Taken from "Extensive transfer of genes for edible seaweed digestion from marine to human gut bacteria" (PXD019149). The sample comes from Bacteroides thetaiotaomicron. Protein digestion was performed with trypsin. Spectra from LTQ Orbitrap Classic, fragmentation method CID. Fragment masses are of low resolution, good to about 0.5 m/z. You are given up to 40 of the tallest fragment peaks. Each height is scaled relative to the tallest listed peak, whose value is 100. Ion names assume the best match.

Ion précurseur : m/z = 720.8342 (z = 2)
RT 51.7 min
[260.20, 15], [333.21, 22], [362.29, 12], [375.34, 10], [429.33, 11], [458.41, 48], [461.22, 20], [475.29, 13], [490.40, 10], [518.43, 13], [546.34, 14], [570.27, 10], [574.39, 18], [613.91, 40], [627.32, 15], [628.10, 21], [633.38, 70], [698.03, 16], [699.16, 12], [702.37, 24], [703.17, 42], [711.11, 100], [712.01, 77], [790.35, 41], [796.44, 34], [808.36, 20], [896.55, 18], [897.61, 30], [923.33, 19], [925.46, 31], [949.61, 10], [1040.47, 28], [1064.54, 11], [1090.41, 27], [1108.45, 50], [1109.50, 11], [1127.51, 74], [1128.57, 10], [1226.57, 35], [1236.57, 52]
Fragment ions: [(333.21, "y2 +KW"), (461.22, "y3 +Q"), (518.43, "y4 +G"), (633.38, "y5 +N[Deamidated]"), (796.44, "y6 +Y"), (925.46, "y7 +E"), (1040.47, "y8 +D"), (1127.51, "y9 +S"), (1226.57, "y10 +V"), (613.91, "y10 2+"), (808.36, "b7"), (923.33, "b8 +N[Deamidated]"), (1108.45, "b10 +GQ"), (1236.57, "b11 +K"), (627.32, "b6-H2O"), (790.35, "b7-H2O"), (1090.41, "b10-H2O"), (1128.57, "y9 isotope")]
Best candidate: LTVSDEYN[Deamidated]GQKW - 99%
PTMs: deamidation on N8
Calculated mass: 1439.6569 Da
Share of listed intensity explained: 53%
From protein: Large ribosomal subunit protein bL34 (rpmH, Q8A1F6)
Organism: Bacteroides thetaiotaomicron